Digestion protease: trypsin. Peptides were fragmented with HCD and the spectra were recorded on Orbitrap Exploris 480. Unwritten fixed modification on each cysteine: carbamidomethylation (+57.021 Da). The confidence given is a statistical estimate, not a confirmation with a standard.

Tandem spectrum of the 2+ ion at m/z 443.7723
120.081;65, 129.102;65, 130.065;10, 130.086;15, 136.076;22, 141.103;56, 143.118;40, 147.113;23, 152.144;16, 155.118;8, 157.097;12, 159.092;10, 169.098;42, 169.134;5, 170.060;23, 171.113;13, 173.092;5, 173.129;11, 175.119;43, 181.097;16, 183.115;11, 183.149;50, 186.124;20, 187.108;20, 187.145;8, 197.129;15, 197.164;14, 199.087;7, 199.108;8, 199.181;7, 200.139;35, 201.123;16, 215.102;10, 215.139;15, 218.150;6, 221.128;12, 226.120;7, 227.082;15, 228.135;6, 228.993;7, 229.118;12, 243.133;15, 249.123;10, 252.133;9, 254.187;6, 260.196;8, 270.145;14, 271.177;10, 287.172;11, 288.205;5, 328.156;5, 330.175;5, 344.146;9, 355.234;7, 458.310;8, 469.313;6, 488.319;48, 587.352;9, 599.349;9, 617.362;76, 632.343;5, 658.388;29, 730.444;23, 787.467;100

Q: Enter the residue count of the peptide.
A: 8 residues in total.

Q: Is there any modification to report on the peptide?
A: None to report.

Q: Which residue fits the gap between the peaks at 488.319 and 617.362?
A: That is a gap of 129.043, so it matches glutamate (E) (residue mass 129.043).

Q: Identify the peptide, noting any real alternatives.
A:
  VGIESLLR	confident, 99%

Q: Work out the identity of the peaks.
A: 175.119 [y1 +R] | 288.205 [y2 +L] | 488.319 [y4 +SL] | 617.362 [y5 +E] | 730.444 [y6 +I] | 787.467 [y7 +G] | 157.097 [b2 +VG] | 271.177 [y2-NH3] | 129.102 [a2]

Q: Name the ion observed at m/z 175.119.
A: m/z 175.119 corresponds to y1, i.e. the last residue (R), charge 1+.